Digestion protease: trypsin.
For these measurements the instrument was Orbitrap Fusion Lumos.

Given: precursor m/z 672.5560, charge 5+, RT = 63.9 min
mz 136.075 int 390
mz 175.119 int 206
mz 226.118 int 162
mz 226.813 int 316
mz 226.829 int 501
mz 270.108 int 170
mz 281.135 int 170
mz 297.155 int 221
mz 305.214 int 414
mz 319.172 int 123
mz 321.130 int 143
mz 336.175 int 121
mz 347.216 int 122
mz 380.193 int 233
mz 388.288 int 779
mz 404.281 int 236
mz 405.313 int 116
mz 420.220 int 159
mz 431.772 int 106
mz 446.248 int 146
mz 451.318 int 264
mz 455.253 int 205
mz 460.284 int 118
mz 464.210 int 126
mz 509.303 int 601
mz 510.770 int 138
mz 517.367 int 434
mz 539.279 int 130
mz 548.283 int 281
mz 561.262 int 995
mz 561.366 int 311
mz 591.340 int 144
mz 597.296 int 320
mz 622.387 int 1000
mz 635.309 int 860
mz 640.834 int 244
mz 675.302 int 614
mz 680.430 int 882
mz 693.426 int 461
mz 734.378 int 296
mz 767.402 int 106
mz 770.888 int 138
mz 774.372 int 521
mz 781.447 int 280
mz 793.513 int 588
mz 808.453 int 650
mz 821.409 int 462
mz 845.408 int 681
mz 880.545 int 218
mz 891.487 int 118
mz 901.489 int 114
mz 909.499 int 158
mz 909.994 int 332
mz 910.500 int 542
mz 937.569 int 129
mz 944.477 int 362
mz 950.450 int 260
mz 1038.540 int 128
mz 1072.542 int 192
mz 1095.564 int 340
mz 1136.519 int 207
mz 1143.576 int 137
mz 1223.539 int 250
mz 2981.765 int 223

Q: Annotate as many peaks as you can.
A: 175.119 y1 +R; 464.210 y4 +SSD; 561.262 y5 +P; 281.135 y5++; 675.302 y6 +N; 774.372 y7 +V; 845.408 y8 +A; 944.477 y9 +V; 1072.542 y10 +Q; 1143.576 y11 +A; 770.888 y16++; 548.283 y24^5; 509.303 b2 +(+304.21)-GF; 622.387 b3 +I; 693.426 b4 +A; 808.453 b5 +D; 909.499 b6 +T; 1038.540 b7 +E; 1095.564 b8 +G; 909.994 b11++ +YQK(+304.21); 891.487 b6-H2O; 901.489 b11-NH3++; 226.118 internal PAG; 297.155 internal PAGA; 561.366 internal QK(+304.21); 781.447 internal GYQK(+304.21); 136.075 imm(Y); 305.214 cleaved tag; 910.500 b11++ isotope

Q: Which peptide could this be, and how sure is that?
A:
#1 (+304.21)-GFIADTEGYQK(+304.21)PAGATAQVAVNPSSDR 99%